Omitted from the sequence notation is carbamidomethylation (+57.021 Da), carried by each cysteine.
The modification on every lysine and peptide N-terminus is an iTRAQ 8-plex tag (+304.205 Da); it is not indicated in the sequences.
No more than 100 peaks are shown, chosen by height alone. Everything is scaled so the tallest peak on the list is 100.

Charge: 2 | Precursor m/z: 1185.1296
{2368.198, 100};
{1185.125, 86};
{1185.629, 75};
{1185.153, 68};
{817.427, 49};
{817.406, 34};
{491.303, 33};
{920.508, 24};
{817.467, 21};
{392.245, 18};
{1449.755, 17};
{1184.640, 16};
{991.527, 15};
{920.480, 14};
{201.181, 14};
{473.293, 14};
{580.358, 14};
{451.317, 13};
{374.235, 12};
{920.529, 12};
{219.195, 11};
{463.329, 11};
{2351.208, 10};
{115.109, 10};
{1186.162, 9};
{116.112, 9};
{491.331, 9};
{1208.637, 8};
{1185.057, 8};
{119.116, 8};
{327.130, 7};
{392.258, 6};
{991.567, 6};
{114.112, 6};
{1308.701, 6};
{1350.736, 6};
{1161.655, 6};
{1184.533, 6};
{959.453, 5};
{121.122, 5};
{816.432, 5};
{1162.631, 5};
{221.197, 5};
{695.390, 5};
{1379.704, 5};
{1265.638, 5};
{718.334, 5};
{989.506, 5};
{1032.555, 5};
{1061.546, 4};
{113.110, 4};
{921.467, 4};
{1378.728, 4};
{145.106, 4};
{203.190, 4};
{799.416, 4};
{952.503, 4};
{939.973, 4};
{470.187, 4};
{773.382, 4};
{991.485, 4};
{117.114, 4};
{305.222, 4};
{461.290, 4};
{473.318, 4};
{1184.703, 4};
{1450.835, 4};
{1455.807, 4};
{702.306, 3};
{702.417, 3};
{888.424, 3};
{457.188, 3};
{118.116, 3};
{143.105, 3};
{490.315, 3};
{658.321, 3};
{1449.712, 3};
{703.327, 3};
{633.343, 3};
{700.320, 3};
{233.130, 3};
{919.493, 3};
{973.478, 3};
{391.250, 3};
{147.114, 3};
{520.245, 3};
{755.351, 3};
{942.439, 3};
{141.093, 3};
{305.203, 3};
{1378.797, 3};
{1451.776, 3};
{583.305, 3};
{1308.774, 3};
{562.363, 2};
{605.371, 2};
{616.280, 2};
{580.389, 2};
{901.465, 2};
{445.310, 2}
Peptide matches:
1. SVPNDPFFGIAPQDEK	99%
Modifications: only the fixed ones | Elemental formula: C94[13C]14H165N25[15N]2O32 | Monoisotopic mass: 2368.2524 Da | Bond coverage: 13 of 15 | Observed mass: 2368.245 Da | Stretches of unproven order: P3-N4, P12-Q13
Labelled peaks: y1 451.317, y2 580.358, y3 695.390, y5 920.508, y6 991.527, y8 1161.655, y9 1308.701, y10 1455.807, y14(2+) 939.973, y15(2+) 989.506, b1 392.245, b2 491.303, b4 702.417, b5 817.427, b7 1061.546, b8 1208.637, b9 1265.638, b10 1378.728, b11 1449.755, b2-H2O 473.293, b5-H2O 799.416, a10 1350.736, prec(2+) 1185.125, internal-PND 327.130, internal-PQDE 470.187, internal-PFFGIA 633.343, reporter ion 113.110, reporter ion 114.112, reporter ion 115.109, reporter ion 116.112, reporter ion 117.114, reporter ion 118.116, reporter ion 119.116, reporter ion 121.122, prec(2+)+i 1185.629

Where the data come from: Species: Arachis hypogaea. Experimental condition: run type: fraction series; material: shell; extract: high-pH reversed-phase peptide fraction; itraq channels: mixed treatment conditions. The proteins underwent trypsin digestion. Recorded on TripleTOF 5600.